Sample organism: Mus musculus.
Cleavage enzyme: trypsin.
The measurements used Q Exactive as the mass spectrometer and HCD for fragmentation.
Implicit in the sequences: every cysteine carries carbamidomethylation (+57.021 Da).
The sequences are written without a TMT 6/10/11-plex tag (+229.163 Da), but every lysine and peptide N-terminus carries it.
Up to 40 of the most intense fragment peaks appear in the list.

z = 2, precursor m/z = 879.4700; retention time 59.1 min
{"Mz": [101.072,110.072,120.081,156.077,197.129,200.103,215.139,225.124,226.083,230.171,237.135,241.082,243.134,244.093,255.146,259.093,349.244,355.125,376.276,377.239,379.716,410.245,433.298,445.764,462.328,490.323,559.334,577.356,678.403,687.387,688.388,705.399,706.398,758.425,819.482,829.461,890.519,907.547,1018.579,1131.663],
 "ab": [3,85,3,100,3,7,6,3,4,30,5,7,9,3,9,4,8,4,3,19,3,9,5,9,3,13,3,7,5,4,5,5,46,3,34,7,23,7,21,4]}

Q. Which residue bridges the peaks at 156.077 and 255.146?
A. Measured gap 99.069 versus residue mass 99.068: a match to valine (V).

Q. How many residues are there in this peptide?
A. Residue count: 13.

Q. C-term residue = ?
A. H, histidine.

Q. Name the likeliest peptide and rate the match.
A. FLSELAQLEENVH [99%]

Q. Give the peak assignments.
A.
immonium Q	101.072
immonium H	110.072
immonium F	120.081
y1	156.077
AQ internal	200.103
EL-CO internal	215.139
EL-H2O internal	225.124
EN-H2O internal	226.083
cleaved tag	230.171
y2-H2O	237.135
EE-H2O internal	241.082
EL internal	243.134
EN internal	244.093
y2	255.146
EE internal	259.093
a1	349.244
b1	377.239
a2	462.328
b2	490.323
b3	577.356
a4	678.403
b4-H2O	688.388
b4	706.398
b5	819.482
b6	890.519
b7	1018.579
b8	1131.663